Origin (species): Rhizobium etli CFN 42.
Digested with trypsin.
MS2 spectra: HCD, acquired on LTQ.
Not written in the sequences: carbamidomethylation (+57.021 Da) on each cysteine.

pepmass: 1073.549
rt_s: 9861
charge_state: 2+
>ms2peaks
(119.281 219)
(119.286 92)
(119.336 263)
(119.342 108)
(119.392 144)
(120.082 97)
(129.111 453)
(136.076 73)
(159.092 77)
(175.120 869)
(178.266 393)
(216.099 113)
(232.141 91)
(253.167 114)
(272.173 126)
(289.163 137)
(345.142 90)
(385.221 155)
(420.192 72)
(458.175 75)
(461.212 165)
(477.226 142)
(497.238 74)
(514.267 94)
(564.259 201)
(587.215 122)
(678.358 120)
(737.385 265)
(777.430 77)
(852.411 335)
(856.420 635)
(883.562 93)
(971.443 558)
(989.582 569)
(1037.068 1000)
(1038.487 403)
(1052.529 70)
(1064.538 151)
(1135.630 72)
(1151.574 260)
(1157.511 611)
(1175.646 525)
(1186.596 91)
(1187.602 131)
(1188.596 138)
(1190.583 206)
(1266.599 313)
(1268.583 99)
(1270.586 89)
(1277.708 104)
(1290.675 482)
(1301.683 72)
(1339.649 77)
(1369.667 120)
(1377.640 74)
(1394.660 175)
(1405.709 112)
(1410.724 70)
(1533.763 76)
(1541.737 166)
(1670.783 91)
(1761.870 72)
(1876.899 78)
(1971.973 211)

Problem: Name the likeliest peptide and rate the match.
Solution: IRDEVQDDADIVVGAIFDR - 0.99

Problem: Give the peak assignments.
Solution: 175.12 = y_1 | 678.36 = y_6 | 777.43 = y_7 | 989.58 = y_9 | 1175.65 = y_11 | 1290.68 = y_12 | 1405.71 = y_13 | 1533.76 = y_14 | 1761.87 = y_16 | 1876.90 = y_17 | 385.22 = b_3 | 514.27 = b_4 | 856.42 = b_7 | 971.44 = b_8 | 1157.51 = b_10 | 1270.59 = b_11 | 1369.67 = b_12 | 1971.97 = b_18 | 420.19 = y_3-NH3 | 253.17 = b_2-NH3 | 497.24 = b_4-NH3 | 1064.54 = precursor-H2O(2+) | 120.08 = F immonium

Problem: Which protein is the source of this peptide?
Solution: Cell division protein FtsZ (ftsZ-1, A0AAN1EKC9), residues 284 to 302 (not unique: other genes encoding it, 1).

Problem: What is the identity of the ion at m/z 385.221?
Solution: Identity of m/z 385.221: b_3 - the first 3 residues (IRD), charge 1+.